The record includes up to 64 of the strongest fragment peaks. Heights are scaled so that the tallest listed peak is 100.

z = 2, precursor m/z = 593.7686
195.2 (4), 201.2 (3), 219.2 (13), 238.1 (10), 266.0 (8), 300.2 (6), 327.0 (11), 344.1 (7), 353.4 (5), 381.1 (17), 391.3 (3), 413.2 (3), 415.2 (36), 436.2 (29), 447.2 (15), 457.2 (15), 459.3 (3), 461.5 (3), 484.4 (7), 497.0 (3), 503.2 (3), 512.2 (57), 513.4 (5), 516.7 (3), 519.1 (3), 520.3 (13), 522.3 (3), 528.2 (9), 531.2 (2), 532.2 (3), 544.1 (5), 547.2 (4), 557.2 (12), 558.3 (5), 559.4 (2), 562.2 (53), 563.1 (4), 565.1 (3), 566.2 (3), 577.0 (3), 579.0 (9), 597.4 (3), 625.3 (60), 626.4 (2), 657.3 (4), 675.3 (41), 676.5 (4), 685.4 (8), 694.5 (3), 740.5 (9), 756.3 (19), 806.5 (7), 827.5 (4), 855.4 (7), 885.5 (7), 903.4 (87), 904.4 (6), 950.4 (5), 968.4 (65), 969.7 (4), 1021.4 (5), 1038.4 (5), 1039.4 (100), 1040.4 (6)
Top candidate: (-17.03)-QTAPMLDDLAE
Estimated confidence: very strong, 99%
Could also be: none
Modifications: cyclisation to pyroglutamate on the N-terminus; Calculated monoisotopic mass: 1185.5224 Da; Backbone bonds with an ion: 8 of 10; Organism: Schizosaccharomyces pombe; Stretches of unproven order: Q1-A3
Peak labels:
195.2 4 b(2)-H2O
201.2 3 y(2)-H2O
219.2 13 y(2)
238.1 10 unassigned
266.0 8 unassigned
300.2 6 unassigned
327.0 11 unassigned
344.1 7 unassigned
353.4 5 unassigned
381.1 17 b(4)
391.3 3 unassigned
413.2 3 unassigned
415.2 36 unassigned
436.2 29 unassigned
447.2 15 y(4)
457.2 15 unassigned
459.3 3 unassigned
461.5 3 unassigned
484.4 7 unassigned
497.0 3 unassigned
503.2 3 unassigned
512.2 57 b(5)
513.4 5 b(5) iso1
516.7 3 unassigned
519.1 3 unassigned
520.3 13 unassigned
522.3 3 unassigned
528.2 9 unassigned
531.2 2 unassigned
532.2 3 unassigned
544.1 5 y(5)-H2O
547.2 4 unassigned
557.2 12 unassigned
558.3 5 unassigned
559.4 2 unassigned
562.2 53 y(5)
563.1 4 y(5) iso1
565.1 3 unassigned
566.2 3 unassigned
577.0 3 unassigned
579.0 9 unassigned
597.4 3 unassigned
625.3 60 b(6)
626.4 2 b(6) iso1
657.3 4 y(6)-H2O
675.3 41 y(6)
676.5 4 y(6) iso1
685.4 8 unassigned
694.5 3 unassigned
740.5 9 unassigned
756.3 19 unassigned
806.5 7 unassigned
827.5 4 unassigned
855.4 7 b(8)
885.5 7 y(8)-H2O
903.4 87 y(8)
904.4 6 y(8) iso1
950.4 5 b(9)-H2O
968.4 65 b(9)
969.7 4 unassigned
1021.4 5 b(10)-H2O
1038.4 5 unassigned
1039.4 100 b(10)
1040.4 6 b(10) iso1

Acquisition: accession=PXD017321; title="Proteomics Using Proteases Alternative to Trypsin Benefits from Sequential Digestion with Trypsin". The sample under study is from Schizosaccharomyces pombe OY26. The sample: strain: oy26; material: whole cell lysate; extract: in-gel digest with GluC. The protein sample was treated with Glu-C for digestion. Tandem mass spectra were obtained on LTQ Orbitrap Elite by means of CID fragmentation. Fragment m/z values are accurate only to about 0.5.